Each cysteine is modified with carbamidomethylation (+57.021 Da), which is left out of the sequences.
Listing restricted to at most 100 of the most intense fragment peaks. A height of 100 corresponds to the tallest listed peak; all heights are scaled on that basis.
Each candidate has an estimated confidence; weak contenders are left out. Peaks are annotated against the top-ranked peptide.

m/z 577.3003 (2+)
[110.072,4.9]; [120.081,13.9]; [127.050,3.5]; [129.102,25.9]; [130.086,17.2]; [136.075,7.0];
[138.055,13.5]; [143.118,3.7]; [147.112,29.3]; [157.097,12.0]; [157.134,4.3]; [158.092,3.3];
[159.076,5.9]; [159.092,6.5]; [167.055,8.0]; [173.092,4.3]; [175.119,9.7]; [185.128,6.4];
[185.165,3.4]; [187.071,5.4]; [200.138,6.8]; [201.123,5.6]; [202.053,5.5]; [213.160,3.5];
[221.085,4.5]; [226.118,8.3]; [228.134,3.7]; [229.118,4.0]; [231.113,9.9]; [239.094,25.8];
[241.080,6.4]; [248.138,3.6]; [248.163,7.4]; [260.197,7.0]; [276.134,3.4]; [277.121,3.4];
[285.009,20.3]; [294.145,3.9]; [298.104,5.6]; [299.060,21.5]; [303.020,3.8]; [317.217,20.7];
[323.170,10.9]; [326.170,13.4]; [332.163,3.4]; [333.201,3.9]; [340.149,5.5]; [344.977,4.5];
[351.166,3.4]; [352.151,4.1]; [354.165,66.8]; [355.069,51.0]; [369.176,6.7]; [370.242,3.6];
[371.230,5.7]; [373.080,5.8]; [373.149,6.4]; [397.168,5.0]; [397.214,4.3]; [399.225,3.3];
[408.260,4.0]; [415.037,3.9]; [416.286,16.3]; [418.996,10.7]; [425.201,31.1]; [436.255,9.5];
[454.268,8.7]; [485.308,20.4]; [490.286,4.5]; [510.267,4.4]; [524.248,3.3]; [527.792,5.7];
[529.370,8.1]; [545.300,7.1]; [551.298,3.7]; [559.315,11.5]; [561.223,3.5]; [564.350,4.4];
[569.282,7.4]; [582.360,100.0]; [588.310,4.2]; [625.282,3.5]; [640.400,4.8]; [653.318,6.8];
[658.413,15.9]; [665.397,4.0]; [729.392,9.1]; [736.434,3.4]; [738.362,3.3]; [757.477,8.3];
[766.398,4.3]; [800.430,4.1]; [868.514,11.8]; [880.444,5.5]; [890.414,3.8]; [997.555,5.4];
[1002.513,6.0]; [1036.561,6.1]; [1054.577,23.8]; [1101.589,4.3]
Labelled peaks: 147.112: y1 +K, 260.197: y2 +I, 485.308: y4 +PQ, 582.360: y5 +P, 729.392: y6 +M(ox), 800.430: y7 +A, 241.080: b2 +(pyro)-QE, 354.165: b3 +L, 425.201: b4 +A, 129.102: y1-H2O, 130.086: y1-NH3, 370.242: y3-H2O, 371.230: y3-NH3, 665.397: y6-CH4SO, 736.434: y7-CH4SO, 326.170: a3, 545.300: p-CH4SO^2, 323.170: internal-PPQ, 332.163: internal-LAM(ox), 436.255: internal-PPQI
Leading candidate: (pyro)-QELAM(ox)PPQIK
Chance of being right: 99%
Chemical formula: C51H84N12O16S
Calculated mass: 1152.5849 Da
Cleavages seen: 7 of 9
Measured neutral mass: 1152.586 Da
Stretches of unproven order: Q1-E2, P7-Q8

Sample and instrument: Enzymatic digestion was performed using trypsin. Setup: Q Exactive, HCD.